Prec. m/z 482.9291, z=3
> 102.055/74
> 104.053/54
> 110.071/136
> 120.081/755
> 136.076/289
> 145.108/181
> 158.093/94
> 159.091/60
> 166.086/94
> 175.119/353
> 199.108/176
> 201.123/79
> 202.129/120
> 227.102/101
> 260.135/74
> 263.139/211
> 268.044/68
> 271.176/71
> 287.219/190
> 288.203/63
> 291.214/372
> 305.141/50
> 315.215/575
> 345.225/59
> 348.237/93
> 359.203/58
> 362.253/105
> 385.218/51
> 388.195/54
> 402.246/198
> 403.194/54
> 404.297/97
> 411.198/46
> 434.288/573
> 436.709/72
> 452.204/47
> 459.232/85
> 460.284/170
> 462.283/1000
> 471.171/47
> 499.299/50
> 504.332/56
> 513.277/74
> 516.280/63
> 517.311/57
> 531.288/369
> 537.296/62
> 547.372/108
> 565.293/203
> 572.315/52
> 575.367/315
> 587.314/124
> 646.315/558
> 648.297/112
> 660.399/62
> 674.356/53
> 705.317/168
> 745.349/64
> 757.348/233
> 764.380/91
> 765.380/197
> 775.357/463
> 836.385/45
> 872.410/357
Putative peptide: [+144.1021]-GLFLPEDENLR (0.99)
Mods: an iTRAQ 4-plex tag on the N-terminus
Elemental formula: C62[13C]3H103N16[15N]O20
Cleavages seen: 10 of 10
Protein match: Aspartyl/asparaginyl beta-hydroxylase (Asph, Q8BSY0)
Taxon: Mus musculus
Order not shown by the fragments: none
Marked peaks:
102.055  immonium E
120.081  immonium F
145.108  whole tag
158.093  y1-NH3+
175.119  y1+
199.108  internal-PE-CO
202.129  b1+
227.102  internal-PE
271.176  y2-NH3+
287.219  a2+
288.203  y2+
315.215  b2+
385.218  y3-NH3+
402.246  y3+
434.288  a3+
436.709  y7++
462.283  b3+
471.171  internal-PEDE
513.277  y4-H2O+
531.288  y4+
547.372  a4+
575.367  b4+
646.315  y5+
757.348  y6-H2O+
775.357  y6+
872.410  y7+

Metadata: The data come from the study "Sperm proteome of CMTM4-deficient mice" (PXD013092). Organism(s): Mus musculus. Conditions of this sample: material: sperm; itraq mix: Cmtm4 knockout and wild type. The digesting enzyme was trypsin. The instrument used was Q Exactive.